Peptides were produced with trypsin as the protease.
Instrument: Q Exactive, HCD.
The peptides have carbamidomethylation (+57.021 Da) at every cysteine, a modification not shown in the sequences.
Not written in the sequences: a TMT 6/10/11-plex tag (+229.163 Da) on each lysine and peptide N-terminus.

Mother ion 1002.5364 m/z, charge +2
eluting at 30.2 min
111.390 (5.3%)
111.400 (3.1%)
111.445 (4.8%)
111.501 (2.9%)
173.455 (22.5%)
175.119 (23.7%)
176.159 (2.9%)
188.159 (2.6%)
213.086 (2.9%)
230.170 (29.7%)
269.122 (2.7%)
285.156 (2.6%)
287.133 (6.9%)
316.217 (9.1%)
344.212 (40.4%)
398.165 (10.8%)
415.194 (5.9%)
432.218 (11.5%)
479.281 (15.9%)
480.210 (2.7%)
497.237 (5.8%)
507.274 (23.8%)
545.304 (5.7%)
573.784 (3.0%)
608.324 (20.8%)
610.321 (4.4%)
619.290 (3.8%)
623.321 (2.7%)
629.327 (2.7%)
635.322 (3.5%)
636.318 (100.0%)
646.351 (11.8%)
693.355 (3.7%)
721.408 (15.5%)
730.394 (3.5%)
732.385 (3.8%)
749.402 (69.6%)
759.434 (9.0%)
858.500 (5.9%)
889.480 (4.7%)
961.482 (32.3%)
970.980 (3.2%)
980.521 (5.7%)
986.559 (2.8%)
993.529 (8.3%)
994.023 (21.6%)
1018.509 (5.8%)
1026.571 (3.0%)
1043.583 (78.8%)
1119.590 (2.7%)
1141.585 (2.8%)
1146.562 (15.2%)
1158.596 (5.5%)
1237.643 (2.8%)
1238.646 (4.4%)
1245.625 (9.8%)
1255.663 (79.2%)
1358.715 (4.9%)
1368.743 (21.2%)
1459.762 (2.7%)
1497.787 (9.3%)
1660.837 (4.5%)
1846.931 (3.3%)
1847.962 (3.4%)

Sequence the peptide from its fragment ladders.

Precursor neutral mass is 2003.058 Da (m/z 1002.5364, charge state 2+).

Take water plus a proton (19.018) as the start and read the y series from the C-terminus:
y1 175.119: +156.101 = R
y(n) 432.218: +257.099 = a gap (could be A + W, or C(+57.02) + P, or E + Q, in either order)
y(n) 545.304: +113.086 = L/I
y(n) 646.351: +101.047 = T
y(n) 759.434: +113.083 = L/I
y(n) 858.500: +99.066 = V
y(n) 986.559: +128.059 = Q
y(n) 1043.583: +57.024 = G
y(n) 1255.663: +212.080 = a gap (could be D + P, in either order)
y(n) 1368.743: +113.080 = L/I
y(n) 1497.787: +129.044 = E
y(n) 1660.837: +163.050 = Y
The whole peptide (MH+) lies 343.23 above the last y ion, matching N with the terminal +229.16

b ladder, read from the N-terminal end, beginning with a proton (1.007):
b1 344.212: +343.205 = N with the terminal +229.16
b2 507.274: +163.062 = Y
b3 636.318: +129.044 = E
b4 749.402: +113.084 = L/I
b6 961.482: +212.080 = a gap (could be D + P, in either order)
b7 1018.509: +57.027 = G
b8 1146.562: +128.053 = Q
b9 1245.625: +99.063 = V
b10 1358.715: +113.090 = L/I
b11 1459.762: +101.047 = T

From these steps alone: NYEL{212.080}GQVLTL{257.099}R. L stands for leucine or isoleucine, which have the same mass.

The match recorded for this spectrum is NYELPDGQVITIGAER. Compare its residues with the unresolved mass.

212.080: PD, 212.080 by calculation
257.099: GAE, 257.101 by calculation
The whole peptide comes to 2003.053 Da, against 2003.058 measured.

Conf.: 99%
Peaks accounted for: 175.119 [y1]; 213.086 [PD internal]; 230.170 [whole tag]; 285.156 [GQV internal]; 287.133 [y2-NH3]; 316.217 [a1]; 344.212 [b1]; 398.165 [PDGQ internal]; 415.194 [y4-NH3]; 432.218 [y4]; 479.281 [a2]; 497.237 [PDGQV internal]; 507.274 [b2]; 545.304 [y5]; 608.324 [a3]; 610.321 [PDGQVI internal]; 619.290 [b3-NH3]; 629.327 [y6-NH3]; 636.318 [b3]; 646.351 [y6]; 721.408 [a4]; 749.402 [b4]; 759.434 [y7]; 858.500 [y8]; 961.482 [b6]; 986.559 [y9]; 993.529 [prec-H2O^2]; 994.023 [prec-NH3^2]; 1018.509 [b7]; 1043.583 [y10]; 1141.585 [y11-NH3]; 1146.562 [b8]; 1237.643 [y12-H2O]; 1238.646 [y12-NH3]; 1245.625 [b9]; 1255.663 [y12]; 1358.715 [b10]; 1368.743 [y13]; 1459.762 [b11]; 1497.787 [y14]; 1660.837 [y15]